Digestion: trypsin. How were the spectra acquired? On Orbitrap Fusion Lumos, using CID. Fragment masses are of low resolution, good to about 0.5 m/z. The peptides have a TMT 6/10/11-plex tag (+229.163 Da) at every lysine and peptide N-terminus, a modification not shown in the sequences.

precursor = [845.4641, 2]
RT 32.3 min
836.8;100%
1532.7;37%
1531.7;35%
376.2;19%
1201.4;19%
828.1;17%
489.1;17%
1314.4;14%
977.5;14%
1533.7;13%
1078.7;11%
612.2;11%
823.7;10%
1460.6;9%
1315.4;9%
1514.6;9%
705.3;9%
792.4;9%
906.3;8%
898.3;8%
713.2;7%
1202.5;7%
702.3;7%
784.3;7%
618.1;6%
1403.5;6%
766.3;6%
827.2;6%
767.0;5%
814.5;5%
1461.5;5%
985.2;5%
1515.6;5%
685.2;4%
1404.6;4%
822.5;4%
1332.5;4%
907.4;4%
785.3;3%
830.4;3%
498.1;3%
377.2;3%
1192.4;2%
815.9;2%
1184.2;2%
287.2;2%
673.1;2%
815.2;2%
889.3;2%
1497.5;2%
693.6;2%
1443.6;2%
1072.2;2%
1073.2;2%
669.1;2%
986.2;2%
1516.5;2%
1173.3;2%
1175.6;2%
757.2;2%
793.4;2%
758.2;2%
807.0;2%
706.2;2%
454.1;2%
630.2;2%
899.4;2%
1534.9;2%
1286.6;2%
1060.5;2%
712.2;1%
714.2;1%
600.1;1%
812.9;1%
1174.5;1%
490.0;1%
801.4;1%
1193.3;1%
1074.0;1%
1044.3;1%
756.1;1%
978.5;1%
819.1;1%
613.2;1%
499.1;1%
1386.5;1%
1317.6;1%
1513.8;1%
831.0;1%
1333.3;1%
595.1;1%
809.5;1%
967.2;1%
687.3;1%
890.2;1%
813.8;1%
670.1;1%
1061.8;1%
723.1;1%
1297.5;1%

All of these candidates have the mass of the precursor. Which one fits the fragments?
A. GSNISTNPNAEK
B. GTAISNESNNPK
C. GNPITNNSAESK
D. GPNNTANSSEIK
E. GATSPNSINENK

D (GPNNTANSSEIK).

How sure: very high
Ions assigned:
376.2  y1
489.1  y2
705.3  y4
792.4  y5
906.3  y6
977.5  y7
1192.4  y9
1403.5  y11
702.3  y11^2
287.2  b1
498.1  b3
612.2  b4
713.2  b5
784.3  b6
898.3  b7
985.2  b8
1201.4  b10
1314.4  b11
889.3  y6-NH3
766.3  b6-H2O
685.2  a5
836.8  precursor-H2O^2
377.2  y1+i
490.0  y2+i
499.1  b3+i
613.2  b4+i
706.2  y4+i
714.2  b5+i
785.3  b6+i
793.4  y5+i
890.2  y6-NH3+i
899.4  b7+i
907.4  y6+i
978.5  y7+i
986.2  b8+i
1193.3  y9+i
1202.5  b10+i
1315.4  b11+i
1404.6  y11+i